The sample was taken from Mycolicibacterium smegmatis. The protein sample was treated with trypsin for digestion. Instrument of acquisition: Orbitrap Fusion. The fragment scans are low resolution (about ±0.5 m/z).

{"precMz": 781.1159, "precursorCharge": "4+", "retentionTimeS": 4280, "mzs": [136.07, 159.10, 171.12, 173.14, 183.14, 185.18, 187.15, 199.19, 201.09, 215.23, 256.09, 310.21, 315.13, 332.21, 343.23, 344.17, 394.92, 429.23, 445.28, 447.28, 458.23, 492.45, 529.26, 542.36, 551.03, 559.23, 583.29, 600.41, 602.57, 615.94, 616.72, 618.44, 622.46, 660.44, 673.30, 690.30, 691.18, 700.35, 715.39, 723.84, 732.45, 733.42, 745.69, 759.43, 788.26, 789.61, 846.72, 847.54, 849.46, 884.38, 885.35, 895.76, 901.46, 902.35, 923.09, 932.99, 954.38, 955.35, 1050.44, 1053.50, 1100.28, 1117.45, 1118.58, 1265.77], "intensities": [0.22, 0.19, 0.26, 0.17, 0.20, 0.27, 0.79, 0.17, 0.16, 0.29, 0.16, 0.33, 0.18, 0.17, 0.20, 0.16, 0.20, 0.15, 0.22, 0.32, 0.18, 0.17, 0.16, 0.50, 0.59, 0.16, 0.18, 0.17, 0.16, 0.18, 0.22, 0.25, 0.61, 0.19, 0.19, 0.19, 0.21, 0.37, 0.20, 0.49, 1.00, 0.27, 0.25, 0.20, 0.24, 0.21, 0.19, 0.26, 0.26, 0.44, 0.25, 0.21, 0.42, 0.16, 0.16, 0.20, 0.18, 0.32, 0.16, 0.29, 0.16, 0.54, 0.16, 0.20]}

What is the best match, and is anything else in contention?
WDKDADGIVTLTLDDPTGSANVM[+15.9949]NEHYK
Estimated confidence: very strong, 99%
Competing matches: none close

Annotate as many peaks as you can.
732.45 y13 2+
884.38 b8-NH3
901.46 b8
310.21 y2
447.28 y3
847.54 y15 2+
885.35 b8-NH3 isotope
788.26 b7
136.07 Imm-Y
394.92 b7 2+
159.10 Imm-W
690.30 y5
673.30 y5-NH3
954.38 y17 2+
1050.44 y8
902.35 b8 isotope
429.23 y3-H2O

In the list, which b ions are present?
b7 and b8.

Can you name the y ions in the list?
y2, y3, y5, y8, y13, y15 and y17.